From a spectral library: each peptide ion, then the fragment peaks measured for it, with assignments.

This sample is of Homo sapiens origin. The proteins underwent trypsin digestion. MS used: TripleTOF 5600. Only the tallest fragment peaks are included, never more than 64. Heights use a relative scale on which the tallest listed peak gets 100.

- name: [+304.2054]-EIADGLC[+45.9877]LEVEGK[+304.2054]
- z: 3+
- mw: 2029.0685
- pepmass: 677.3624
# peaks
(122.01 13)
(141.10 15)
(143.11 32)
(145.11 22)
(147.11 21)
(159.10 11)
(175.12 16)
(183.11 17)
(187.09 11)
(188.12 11)
(201.13 15)
(201.18 82)
(203.18 19)
(205.19 13)
(219.19 65)
(221.20 13)
(223.20 11)
(226.11 13)
(233.14 9)
(235.10 41)
(243.14 20)
(305.21 18) intact tag
(315.17 11)
(392.13 11) int C[+45.9877]LE
(419.25 22)
(433.26 13) y(5)^2
(434.25 73) b(1)
(451.32 61) y(1)
(452.27 20)
(490.32 9)
(508.34 80) y(2)
(509.36 13)
(518.34 9)
(529.35 9)
(547.34 36) b(2)
(562.35 9)
(613.40 10)
(618.39 26) b(3)
(619.37 13) y(3)-H2O
(622.37 11)
(637.38 62) y(3)
(661.43 11)
(662.40 9)
(733.39 13) b(4)
(734.42 7)
(736.45 47) y(4)
(737.43 8)
(748.31 6)
(790.43 91) b(5)
(791.41 28)
(847.50 9) y(5)-H2O
(865.52 6)
(875.47 7)
(875.52 19) a(6)
(903.51 100) b(6)
(918.46 6)
(970.48 7)
(972.49 7)
(972.57 14)
(1052.51 56) b(7)
(1053.48 12)
(1053.57 8)
(1165.58 9) b(8)
(1294.65 13) b(9)
Confidence in the match: confident, 99%

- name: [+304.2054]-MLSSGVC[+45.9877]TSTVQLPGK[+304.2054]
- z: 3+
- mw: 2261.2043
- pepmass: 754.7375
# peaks
(122.01 7)
(130.09 5)
(136.08 12)
(141.10 15)
(143.10 18)
(145.11 15)
(147.11 10)
(153.06 6)
(158.09 7)
(167.08 6)
(169.14 13)
(183.15 5)
(197.13 12)
(201.09 5)
(201.18 32)
(203.18 8)
(205.19 8)
(212.10 10)
(219.15 5)
(219.20 25)
(221.20 12)
(223.06 7)
(223.20 5)
(228.13 5)
(247.15 7)
(258.13 7)
(284.15 5)
(296.20 6)
(305.21 11) intact tag
(330.15 5)
(380.22 5)
(418.29 17)
(436.25 17) b(1)
(451.31 42) y(1)
(501.33 7)
(508.34 16) y(2)
(516.29 6)
(532.35 29)
(533.33 8)
(548.38 6)
(549.34 9) b(2)
(550.32 5)
(552.36 15)
(605.39 100) y(3)
(605.40 6)
(623.41 25)
(624.40 10)
(718.46 15) y(4)
(723.41 8) b(4)
(780.42 15) b(5)
(815.46 8)
(829.52 6) y(5)-NH3
(846.56 8)
(879.49 18) b(6)
(880.44 5)
(880.52 7)
(881.49 10)
(886.50 19)
(887.48 16)
(968.61 5)
(1028.48 5) b(7)
(1097.59 29)
(1098.56 7)
(1299.60 10) b(10)-H2O
Confidence in the match: confident, 99%